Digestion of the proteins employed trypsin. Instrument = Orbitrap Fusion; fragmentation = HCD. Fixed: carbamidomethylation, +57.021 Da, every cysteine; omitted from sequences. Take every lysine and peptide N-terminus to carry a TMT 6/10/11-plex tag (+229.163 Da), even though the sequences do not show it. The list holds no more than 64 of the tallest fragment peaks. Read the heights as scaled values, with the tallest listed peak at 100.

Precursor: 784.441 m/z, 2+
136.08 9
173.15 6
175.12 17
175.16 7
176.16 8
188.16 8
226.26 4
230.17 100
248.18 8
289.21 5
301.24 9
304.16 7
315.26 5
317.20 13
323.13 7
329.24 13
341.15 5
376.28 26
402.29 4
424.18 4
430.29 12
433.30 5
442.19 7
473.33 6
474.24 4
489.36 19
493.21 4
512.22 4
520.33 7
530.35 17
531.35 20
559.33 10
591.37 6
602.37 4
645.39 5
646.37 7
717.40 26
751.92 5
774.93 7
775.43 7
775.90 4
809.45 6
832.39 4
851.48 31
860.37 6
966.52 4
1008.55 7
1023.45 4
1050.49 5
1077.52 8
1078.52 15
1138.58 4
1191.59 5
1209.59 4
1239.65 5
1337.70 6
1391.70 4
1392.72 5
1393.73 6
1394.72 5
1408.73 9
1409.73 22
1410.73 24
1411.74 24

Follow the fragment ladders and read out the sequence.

Precursor m/z = 784.441, charge = 2+, neutral mass = 1566.867 Da.

y series | from C-terminus | start H2O + H+ (19.018):
y1 376.28: +357.26 = K(+229.16)
y2 433.30: +57.02 = G
y3 520.33: +87.03 = S
y4 591.37: +71.04 = A
y6 851.48: +260.11 = maybe L/I + M(+15.99), or P + Y; order not shown
y7 966.52: +115.04 = D
y(n) 1239.65: +273.13 = maybe C(+57.02) + L/I, or S + W; order not shown
Remainder from the last y ion to MH+: 328.22 = V with the terminal +229.16

From the N-terminus, the b series, with one proton (1.007) as its origin:
b1 329.24: +328.23 = V with the terminal +229.16
b2 430.29: +101.05 = T
b4 602.37: +172.08 = maybe A + T; order not shown
b5 717.40: +115.03 = D

Result: VT{172.08}D{260.11}ASGK, incomplete where a mass is shown.

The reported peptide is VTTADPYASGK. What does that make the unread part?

The gap of 172.08 is TA, calculated 172.085.
The gap of 260.11 is PY, calculated 260.116.
The whole peptide comes to 1566.866 Da, against 1566.867 measured.

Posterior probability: 0.99
Matched peaks:
Imm-Y 136.08
intact tag 230.17
a1 301.24
b1 329.24
y1 376.28
a2 402.29
b2 430.29
y2 433.30
y3 520.33
y4 591.37
b4 602.37
b5 717.40
precursor-H2O++ 775.43
y6 851.48
y7 966.52
y9 1138.58
y10 1239.65